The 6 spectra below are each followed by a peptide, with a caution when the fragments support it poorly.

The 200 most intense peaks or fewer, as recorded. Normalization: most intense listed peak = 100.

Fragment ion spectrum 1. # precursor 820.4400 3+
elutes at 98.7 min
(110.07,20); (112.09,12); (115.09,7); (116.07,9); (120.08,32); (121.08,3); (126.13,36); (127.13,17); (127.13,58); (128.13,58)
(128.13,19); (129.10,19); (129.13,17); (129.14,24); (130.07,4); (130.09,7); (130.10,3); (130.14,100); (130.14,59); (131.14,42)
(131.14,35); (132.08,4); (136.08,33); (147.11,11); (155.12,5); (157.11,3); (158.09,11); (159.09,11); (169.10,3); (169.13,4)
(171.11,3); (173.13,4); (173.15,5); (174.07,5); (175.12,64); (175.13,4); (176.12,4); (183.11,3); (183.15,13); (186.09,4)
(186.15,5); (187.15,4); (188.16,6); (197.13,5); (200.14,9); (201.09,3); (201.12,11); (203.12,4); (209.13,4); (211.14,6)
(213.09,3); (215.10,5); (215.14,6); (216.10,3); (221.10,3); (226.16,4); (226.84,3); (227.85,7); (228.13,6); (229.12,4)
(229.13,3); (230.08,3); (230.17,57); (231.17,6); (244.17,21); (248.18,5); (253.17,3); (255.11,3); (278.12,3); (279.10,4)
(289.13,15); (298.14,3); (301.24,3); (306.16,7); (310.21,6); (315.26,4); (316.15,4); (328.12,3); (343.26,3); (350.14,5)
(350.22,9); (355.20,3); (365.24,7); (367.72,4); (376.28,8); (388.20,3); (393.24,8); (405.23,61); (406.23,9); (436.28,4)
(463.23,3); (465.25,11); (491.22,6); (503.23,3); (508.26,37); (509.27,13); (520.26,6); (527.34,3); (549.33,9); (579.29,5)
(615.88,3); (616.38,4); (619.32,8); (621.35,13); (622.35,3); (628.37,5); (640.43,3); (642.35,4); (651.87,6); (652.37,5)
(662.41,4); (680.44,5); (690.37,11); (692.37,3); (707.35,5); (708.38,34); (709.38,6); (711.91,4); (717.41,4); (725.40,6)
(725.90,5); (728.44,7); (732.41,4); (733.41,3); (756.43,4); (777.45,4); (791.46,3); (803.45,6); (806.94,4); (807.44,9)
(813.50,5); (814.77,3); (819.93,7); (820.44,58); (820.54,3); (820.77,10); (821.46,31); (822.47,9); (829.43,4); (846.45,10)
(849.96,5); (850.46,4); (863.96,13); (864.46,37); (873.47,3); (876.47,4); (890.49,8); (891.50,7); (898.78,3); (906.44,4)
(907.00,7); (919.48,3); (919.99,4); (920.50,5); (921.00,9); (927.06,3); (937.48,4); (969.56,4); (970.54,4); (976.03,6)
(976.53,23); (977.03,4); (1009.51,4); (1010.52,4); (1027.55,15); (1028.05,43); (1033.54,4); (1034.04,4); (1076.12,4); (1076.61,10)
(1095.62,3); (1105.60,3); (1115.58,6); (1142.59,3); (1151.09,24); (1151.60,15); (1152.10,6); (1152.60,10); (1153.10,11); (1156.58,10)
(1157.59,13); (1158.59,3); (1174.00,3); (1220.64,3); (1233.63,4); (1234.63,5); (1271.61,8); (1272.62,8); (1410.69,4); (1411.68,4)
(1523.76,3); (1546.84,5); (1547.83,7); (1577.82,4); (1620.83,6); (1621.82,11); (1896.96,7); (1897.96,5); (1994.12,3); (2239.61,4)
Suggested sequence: (tmt)-YDISLPLRDFYNIVDVMR with an M+1 precursor (firm)
PTMs: a TMT 6/10/11-plex tag on the N-terminus | Formula: C110[13C]4H177N26[15N]O31S | Measured neutral mass: 2458.298 Da (M+1 peak) | Order taken from the database: L5-R8
Explained peaks: immonium R-NH3 at 112.09; immonium F at 120.08; immonium F 13C at 121.08; reporter ion at 126.13; reporter ion at 127.13; reporter ion at 127.13; reporter ion at 128.13; reporter ion at 128.13; reporter ion at 129.13; reporter ion at 129.14; reporter ion at 130.14; reporter ion at 130.14; reporter ion at 131.14; reporter ion at 131.14; immonium Y at 136.08; y1-H2O at 157.11; y1-NH3 at 158.09; internal IS-CO at 173.13; y1 at 175.12; y1 13C at 176.12; internal IS-H2O at 183.11; internal LP-CO at 183.15; internal NI-CO at 200.14; internal IS at 201.12; internal LP at 211.14; internal VD at 215.10; internal NI at 228.13; internal DI at 229.12; whole tag at 230.17; whole tag 13C at 231.17; internal YN at 278.12; y2-NH3 at 289.13; internal DIS-H2O at 298.14; y2 at 306.16; internal DIS at 316.15; a1 at 365.24; y3-NH3 at 388.20; b1 at 393.24; y3 at 405.23; y3 13C at 406.23; y4-NH3 at 503.23; b2 at 508.26; b2 13C at 509.27; y4 at 520.26; y5 at 619.32; b3 at 621.35; b3 13C at 622.35; b9++ at 651.87; b9++ 13C at 652.37; b4-H2O at 690.37; b4 at 708.38; b4 13C at 709.38; b10++ at 725.40; b10++ 13C at 725.90; y6 at 732.41; y6 13C at 733.41; b5-H2O at 803.45; b11++ at 806.94; b11++ 13C at 807.44; y7-NH3 at 829.43; y7 at 846.45; b12++ at 863.96; b12++ 13C at 864.46; y15++ at 919.48; y15++ 13C at 919.99; y15++ 13C2 at 920.50; y15++ 13C3 at 921.00; y16++ at 976.03; y16++ 13C at 976.53; y16++ 13C2 at 977.03; y8 at 1009.51; y8 13C at 1010.52; b15++ at 1027.55; b15++ 13C at 1028.05; y17++ at 1033.54; y17++ 13C at 1034.04; y9 at 1156.58; y9 13C at 1157.59; y9 13C2 at 1158.59; y10 at 1271.61; y10 13C at 1272.62; y11-NH3 at 1410.69; y12-NH3 at 1523.76; y13-NH3 at 1620.83; y13-NH3 13C at 1621.82

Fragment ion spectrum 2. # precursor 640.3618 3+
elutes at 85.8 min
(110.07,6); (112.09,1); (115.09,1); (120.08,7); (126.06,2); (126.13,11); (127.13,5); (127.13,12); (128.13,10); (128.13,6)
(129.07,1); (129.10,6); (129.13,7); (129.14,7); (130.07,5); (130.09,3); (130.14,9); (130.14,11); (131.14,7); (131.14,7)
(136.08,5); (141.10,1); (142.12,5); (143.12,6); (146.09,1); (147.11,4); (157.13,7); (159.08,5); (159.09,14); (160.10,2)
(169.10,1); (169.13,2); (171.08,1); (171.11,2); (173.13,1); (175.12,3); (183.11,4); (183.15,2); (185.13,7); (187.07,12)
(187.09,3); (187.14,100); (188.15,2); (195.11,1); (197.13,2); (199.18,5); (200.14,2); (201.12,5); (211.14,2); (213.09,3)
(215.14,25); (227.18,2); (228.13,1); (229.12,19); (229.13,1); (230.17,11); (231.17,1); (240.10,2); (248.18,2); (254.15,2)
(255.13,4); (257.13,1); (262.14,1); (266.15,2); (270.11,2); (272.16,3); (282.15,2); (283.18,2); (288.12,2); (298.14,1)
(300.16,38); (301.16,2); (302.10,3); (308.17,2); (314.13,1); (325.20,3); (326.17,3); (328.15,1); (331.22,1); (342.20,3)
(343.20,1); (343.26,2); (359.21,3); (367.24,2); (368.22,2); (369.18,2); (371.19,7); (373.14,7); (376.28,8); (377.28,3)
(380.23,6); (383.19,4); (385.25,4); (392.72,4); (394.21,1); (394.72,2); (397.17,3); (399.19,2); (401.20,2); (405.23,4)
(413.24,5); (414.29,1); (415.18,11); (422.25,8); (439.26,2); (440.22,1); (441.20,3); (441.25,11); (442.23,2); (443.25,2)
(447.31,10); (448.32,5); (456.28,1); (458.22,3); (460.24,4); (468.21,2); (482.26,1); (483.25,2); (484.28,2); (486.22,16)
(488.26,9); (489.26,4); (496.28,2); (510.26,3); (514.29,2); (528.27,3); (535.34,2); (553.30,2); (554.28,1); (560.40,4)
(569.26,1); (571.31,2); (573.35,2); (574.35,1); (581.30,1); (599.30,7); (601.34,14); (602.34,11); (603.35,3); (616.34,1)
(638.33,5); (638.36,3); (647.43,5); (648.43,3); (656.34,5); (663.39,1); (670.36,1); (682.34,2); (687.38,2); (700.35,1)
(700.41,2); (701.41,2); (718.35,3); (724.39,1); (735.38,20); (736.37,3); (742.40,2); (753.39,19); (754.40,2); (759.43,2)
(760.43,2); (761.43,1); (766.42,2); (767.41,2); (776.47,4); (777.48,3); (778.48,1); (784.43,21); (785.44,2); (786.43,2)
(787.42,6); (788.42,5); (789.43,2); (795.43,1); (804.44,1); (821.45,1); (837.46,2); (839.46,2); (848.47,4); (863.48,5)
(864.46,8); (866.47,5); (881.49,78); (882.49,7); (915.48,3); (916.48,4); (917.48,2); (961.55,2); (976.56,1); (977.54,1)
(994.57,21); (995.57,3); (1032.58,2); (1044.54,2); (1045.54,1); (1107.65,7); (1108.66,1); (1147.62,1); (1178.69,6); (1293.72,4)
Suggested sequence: (tmt)-EELWQQVESLAK(tmt) with an M+1 precursor (good)
PTMs: a TMT 6/10/11-plex tag on the N-terminus and a TMT 6/10/11-plex tag on K12 | Formula: C81[13C]8H142N18[15N]2O26 | Measured neutral mass: 1918.064 Da (M+1 peak) | Order taken from the database: Q6-V7
Explained peaks: reporter ion at 126.13; reporter ion at 127.13; reporter ion at 127.13; reporter ion at 128.13; reporter ion at 128.13; reporter ion at 129.13; reporter ion at 129.14; reporter ion at 130.14; reporter ion at 130.14; reporter ion at 131.14; reporter ion at 131.14; immonium W at 159.09; immonium W 13C at 160.10; whole tag at 230.17; whole tag 13C at 231.17; a1 at 331.22; b1 at 359.21; y1 at 376.28; y1 13C at 377.28; y5-NH3++ at 380.23; y2 at 447.31; y2 13C at 448.32; b2 at 488.26; b2 13C at 489.26; y3 at 560.40; a3 at 573.35; a3 13C at 574.35; b3 at 601.34; b3 13C at 602.34; b3 13C2 at 603.35; y4 at 647.43; y4 13C at 648.43; a4 at 759.43; a4 13C at 760.43; a4 13C2 at 761.43; y5 at 776.47; y5 13C at 777.48; y5 13C2 at 778.48; b4 at 787.42; b4 13C at 788.42; b4 13C2 at 789.43; b5 at 915.48; b5 13C at 916.48; b5 13C2 at 917.48

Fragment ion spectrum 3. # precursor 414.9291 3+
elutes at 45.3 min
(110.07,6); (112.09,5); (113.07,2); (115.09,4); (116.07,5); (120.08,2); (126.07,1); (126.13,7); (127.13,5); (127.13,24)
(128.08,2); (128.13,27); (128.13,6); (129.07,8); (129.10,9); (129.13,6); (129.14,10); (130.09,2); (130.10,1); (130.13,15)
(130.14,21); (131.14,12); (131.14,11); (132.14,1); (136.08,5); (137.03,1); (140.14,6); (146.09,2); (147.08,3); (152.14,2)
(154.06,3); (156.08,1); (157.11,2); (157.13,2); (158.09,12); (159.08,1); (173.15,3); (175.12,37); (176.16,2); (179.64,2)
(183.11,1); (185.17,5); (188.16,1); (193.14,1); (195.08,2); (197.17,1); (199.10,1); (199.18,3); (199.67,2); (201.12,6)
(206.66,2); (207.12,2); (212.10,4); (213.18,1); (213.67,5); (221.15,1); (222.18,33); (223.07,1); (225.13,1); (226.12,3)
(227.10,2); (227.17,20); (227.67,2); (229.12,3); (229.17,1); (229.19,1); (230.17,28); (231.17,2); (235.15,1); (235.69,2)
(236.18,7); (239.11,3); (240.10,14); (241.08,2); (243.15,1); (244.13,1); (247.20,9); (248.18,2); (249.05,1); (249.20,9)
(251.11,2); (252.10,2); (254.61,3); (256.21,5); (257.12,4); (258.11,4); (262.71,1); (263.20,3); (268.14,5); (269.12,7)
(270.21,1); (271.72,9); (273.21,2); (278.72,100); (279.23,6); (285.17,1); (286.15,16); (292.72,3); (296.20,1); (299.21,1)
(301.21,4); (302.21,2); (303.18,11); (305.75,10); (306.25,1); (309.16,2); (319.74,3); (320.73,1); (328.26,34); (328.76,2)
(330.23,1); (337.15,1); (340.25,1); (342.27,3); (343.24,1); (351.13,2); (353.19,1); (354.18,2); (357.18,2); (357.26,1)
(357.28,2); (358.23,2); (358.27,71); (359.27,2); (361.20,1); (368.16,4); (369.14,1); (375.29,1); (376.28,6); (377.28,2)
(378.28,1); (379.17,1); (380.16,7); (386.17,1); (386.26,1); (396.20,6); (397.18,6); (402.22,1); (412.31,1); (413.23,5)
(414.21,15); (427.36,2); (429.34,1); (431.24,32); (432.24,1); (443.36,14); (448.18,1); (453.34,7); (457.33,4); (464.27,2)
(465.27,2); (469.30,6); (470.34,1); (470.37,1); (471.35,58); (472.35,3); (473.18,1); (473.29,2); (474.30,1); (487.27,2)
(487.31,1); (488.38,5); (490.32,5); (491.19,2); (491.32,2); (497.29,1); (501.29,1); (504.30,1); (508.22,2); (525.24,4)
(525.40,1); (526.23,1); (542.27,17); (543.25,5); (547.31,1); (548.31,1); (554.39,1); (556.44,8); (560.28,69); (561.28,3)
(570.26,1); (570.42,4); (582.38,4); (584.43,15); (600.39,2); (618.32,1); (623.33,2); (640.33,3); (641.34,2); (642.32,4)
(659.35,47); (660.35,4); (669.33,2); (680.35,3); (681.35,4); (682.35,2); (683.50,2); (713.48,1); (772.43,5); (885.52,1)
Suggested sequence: K(tmt)LIVEQQR (tentative) / (tmt)-KLIVEQQR (speculative)
Positional isomers that this scan does not fully resolve.
Protein match: Large ribosomal subunit protein uL11m (mRpL11, Q9VFJ2) | Protein positions: 174-181 | Organism: Drosophila melanogaster | Measured neutral mass: 1241.765 Da
Explained peaks for the leading candidate: immonium R-NH3 at 112.09; reporter ion at 126.13; reporter ion at 127.13; reporter ion at 127.13; reporter ion at 128.13; reporter ion at 128.13; reporter ion at 129.13; reporter ion at 129.14; reporter ion at 130.13; reporter ion at 130.14; reporter ion at 131.14; reporter ion at 131.14; reporter ion 13C at 132.14; y1-H2O at 157.11; y1-NH3 at 158.09; y1 at 175.12; internal VE-CO at 201.12; b2-H2O++ at 227.17; b2-NH3++ at 227.67; internal VE at 229.12; whole tag at 230.17; whole tag 13C at 231.17; b2++ at 236.18; internal EQ-H2O at 240.10; internal QQ at 257.12; internal EQ at 258.11; y2-H2O at 285.17; y2-NH3 at 286.15; b3++ at 292.72; y2 at 303.18; internal VEQ at 357.18; internal EQQ-H2O at 368.16; internal EQQ at 386.17; y3-H2O at 413.23; y3 at 431.24; y3 13C at 432.24; a2 at 443.36; b2-H2O at 453.34; b2 at 471.35; b2 13C at 472.35; y4-H2O at 542.27; y4-NH3 at 543.25; a3 at 556.44; y4 at 560.28; y4 13C at 561.28; b3 at 584.43; y5-H2O at 641.34; y5-NH3 at 642.32; y5 at 659.35; y5 13C at 660.35; b4 at 683.50; y6 at 772.43; y7 at 885.52

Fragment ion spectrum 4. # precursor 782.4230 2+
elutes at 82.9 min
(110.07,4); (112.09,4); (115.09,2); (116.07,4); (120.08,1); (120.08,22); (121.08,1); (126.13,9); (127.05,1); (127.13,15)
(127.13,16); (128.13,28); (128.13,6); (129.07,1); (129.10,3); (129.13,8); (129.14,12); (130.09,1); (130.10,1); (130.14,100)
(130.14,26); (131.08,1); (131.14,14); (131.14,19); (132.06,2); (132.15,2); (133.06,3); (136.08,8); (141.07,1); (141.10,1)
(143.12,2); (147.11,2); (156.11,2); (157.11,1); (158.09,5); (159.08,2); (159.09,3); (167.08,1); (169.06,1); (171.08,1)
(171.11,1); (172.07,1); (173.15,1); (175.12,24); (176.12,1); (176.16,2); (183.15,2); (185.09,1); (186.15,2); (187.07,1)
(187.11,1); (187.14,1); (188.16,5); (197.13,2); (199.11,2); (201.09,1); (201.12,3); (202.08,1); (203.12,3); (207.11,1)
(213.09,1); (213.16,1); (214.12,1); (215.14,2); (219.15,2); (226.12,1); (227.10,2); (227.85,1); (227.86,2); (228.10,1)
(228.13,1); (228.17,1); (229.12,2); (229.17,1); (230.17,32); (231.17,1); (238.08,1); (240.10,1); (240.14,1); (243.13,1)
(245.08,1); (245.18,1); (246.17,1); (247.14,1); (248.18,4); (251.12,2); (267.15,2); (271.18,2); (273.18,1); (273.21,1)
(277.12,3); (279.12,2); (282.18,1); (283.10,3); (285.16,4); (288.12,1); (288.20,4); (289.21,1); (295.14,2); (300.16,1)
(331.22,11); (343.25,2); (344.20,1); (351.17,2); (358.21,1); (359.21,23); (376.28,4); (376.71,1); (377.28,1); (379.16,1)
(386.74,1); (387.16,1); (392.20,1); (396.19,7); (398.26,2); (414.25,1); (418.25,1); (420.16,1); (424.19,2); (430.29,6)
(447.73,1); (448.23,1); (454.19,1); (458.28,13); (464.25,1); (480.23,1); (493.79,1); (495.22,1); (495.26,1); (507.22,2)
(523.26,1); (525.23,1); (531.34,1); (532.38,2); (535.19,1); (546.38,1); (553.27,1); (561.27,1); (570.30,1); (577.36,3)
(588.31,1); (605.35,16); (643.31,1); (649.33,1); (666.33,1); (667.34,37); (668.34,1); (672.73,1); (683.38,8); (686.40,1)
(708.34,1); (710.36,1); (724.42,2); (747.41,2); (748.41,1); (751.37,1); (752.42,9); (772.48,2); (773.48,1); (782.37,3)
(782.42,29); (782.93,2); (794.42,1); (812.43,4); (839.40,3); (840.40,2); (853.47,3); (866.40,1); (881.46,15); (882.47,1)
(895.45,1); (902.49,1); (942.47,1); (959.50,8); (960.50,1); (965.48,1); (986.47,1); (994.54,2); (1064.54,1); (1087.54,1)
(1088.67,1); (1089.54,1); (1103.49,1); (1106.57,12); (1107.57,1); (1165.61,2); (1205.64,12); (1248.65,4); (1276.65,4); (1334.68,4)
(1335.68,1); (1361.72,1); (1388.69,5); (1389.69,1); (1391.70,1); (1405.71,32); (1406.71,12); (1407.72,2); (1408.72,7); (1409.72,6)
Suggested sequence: (tmt)-EVFFELNGQ(-nh3)LR (tentative) / (tmt)-EVFFELN(-nh3)GQLR (speculative)
Positional isomers that this scan does not fully resolve.
Measured neutral mass: 1562.831 Da
Explained peaks for the leading candidate: immonium R-NH3 at 112.09; immonium F at 120.08; immonium F 13C at 121.08; reporter ion at 126.13; reporter ion at 127.13; reporter ion at 127.13; reporter ion at 128.13; reporter ion at 128.13; reporter ion at 129.13; reporter ion at 129.14; reporter ion at 130.14; reporter ion at 130.14; reporter ion at 131.14; reporter ion at 131.14; reporter ion 13C at 132.15; internal GQ(-nh3)-CO at 141.07; y1-H2O at 157.11; y1-NH3 at 158.09; internal GQ(-nh3) at 169.06; internal NG at 172.07; y1 at 175.12; y1 13C at 176.12; internal EL-CO at 215.14; internal VF-CO at 219.15; internal LN at 228.13; whole tag at 230.17; whole tag 13C at 231.17; internal EL at 243.13; internal VF at 247.14; internal FF-CO at 267.15; y2-NH3 at 271.18; internal FE at 277.12; internal NGQ(-nh3) at 283.10; internal LNG at 285.16; y2 at 288.20; y2 13C at 289.21; internal FF at 295.14; a1 at 331.22; b1 at 359.21; internal LNGQ(-nh3) at 396.19; internal FFE at 424.19; a2 at 430.29; b2 at 458.28; internal VFFE at 523.26; y5-NH3 at 553.27; y5 at 570.30; a3 at 577.36; b3 at 605.35; y6 at 683.38; a4 at 724.42; b4 at 752.42; precursor++ at 782.42; precursor++ 13C at 782.93; y7-H2O at 794.42; y7 at 812.43; a5 at 853.47; b5 at 881.46; b5 13C at 882.47; y8-NH3 at 942.47; y8 at 959.50; y8 13C at 960.50; b6 at 994.54; y9-NH3 at 1089.54; y9 at 1106.57; y9 13C at 1107.57; b8 at 1165.61; y10 at 1205.64; a9 at 1248.65; b9 at 1276.65

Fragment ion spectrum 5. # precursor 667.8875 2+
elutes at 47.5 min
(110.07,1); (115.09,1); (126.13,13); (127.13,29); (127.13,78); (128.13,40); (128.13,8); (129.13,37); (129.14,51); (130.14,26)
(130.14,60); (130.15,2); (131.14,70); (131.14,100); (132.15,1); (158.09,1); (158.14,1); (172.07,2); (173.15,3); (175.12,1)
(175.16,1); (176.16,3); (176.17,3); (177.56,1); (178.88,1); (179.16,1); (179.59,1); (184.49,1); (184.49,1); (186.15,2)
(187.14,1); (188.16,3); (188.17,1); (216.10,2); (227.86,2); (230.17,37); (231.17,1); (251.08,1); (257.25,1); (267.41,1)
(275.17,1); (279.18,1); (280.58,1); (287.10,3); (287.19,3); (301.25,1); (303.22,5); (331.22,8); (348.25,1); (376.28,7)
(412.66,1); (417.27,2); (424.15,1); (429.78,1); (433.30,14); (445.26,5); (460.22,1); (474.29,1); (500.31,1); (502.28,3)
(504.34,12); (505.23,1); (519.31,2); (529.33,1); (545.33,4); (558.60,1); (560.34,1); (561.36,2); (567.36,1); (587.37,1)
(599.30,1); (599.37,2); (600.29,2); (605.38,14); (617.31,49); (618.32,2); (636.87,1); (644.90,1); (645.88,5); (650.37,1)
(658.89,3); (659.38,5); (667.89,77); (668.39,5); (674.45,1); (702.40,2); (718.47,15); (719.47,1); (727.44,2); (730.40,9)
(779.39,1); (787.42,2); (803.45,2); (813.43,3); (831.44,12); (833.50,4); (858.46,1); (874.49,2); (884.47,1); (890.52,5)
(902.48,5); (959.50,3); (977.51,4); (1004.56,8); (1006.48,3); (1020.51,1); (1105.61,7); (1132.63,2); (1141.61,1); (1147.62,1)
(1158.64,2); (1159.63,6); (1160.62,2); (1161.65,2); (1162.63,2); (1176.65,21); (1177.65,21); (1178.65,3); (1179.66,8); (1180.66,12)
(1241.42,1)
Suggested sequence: K(tmt)EQDGATK(tmt) (tentative)
Measured neutral mass: 1333.760 Da
Explained peaks: reporter ion at 126.13; reporter ion at 127.13; reporter ion at 127.13; reporter ion at 128.13; reporter ion at 128.13; reporter ion at 129.13; reporter ion at 129.14; reporter ion at 130.14; reporter ion at 130.14; reporter ion at 130.15; reporter ion at 131.14; reporter ion at 131.14; reporter ion 13C at 132.15; whole tag at 230.17; whole tag 13C at 231.17; y1 at 376.28; a3 at 587.37; y4 at 605.38; precursor-H2O++ at 658.89; precursor-NH3++ at 659.38; precursor++ at 667.89; precursor++ 13C at 668.39; y5-H2O at 702.40; b4 at 730.40; b5 at 787.42; y6-NH3 at 831.44; b6 at 858.46; b7 at 959.50; y7 at 977.51

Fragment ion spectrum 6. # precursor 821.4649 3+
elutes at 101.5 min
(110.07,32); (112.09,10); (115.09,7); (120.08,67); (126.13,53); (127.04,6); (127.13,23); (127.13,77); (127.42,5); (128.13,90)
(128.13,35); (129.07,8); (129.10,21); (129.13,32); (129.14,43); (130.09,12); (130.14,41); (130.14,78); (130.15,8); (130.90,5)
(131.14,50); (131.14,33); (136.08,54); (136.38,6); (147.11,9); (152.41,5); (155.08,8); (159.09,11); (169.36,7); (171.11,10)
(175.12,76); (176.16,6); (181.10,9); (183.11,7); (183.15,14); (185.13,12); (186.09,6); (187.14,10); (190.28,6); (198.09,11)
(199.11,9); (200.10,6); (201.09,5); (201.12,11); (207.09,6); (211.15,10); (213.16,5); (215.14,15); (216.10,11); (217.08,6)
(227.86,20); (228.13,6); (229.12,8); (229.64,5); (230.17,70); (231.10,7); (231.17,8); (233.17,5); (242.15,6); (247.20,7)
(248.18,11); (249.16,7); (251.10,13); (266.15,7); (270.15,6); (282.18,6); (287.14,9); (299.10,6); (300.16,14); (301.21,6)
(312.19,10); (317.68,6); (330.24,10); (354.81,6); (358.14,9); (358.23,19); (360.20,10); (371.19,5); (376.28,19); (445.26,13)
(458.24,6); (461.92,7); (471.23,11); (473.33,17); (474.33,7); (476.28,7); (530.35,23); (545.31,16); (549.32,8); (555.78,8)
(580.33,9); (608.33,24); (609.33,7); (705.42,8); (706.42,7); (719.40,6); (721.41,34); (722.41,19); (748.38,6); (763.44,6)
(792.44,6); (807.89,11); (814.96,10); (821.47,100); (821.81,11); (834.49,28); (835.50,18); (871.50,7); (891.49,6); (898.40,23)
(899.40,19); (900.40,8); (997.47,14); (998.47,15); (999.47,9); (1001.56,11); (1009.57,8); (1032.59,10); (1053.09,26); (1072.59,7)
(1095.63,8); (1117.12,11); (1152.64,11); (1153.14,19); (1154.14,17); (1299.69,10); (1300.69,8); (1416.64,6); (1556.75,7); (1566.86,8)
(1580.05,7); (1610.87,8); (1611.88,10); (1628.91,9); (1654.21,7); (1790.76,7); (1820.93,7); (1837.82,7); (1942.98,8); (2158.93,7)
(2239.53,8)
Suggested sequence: no reliable match
Measured neutral mass: 2461.373 Da

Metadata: Derived from Drosophila melanogaster. The sample: extract: iPOND streptavidin pull-down of EdU-labelled nascent chromatin; multiplexed conditions: EdU pulse and thymidine chase replicates. Peptides were produced with trypsin as the protease. Ion dissociation was performed by HCD.